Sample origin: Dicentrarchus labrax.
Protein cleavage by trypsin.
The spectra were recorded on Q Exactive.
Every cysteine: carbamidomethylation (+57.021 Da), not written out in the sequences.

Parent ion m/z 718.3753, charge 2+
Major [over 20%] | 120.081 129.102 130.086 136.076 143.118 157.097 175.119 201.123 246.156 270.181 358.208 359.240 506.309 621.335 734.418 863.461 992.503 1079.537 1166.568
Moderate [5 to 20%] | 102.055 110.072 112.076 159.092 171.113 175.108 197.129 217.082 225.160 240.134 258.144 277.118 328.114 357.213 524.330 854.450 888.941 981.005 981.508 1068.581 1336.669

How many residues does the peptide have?
A total of 13 residues.

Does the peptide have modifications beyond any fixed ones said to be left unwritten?
No modification to report.

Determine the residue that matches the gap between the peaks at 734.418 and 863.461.
They sit 129.043 apart, and that matches glutamate (E) (residue mass 129.043).

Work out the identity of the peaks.
175.119 y1, 246.156 y2, 359.240 y3, 506.309 y4, 621.335 y5, 734.418 y6, 863.461 y7, 992.503 y8, 1079.537 y9, 1166.568 y10, 1336.669 y12, 157.097 b2, 270.181 b3, 357.213 b4, 129.102 a2, 143.118 int. GL-CO, 171.113 int. GL, 201.123 int. LS, 217.082 int. SE, 240.134 int. GLS-H2O, 258.144 int. GLS, 102.055 imm. E, 120.081 imm. F

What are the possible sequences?
VGLSSEELDFLAR
Confidence: 99%

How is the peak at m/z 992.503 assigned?
At m/z 992.503: y8, corresponding to the last 8 residues (EELDFLAR), charge 1+.

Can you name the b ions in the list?
b2, b3 and b4.

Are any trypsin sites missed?
Missed cleavages: none.

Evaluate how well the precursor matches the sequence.
Calculation gives m/z 718.3750, hence an error of +0.4 ppm.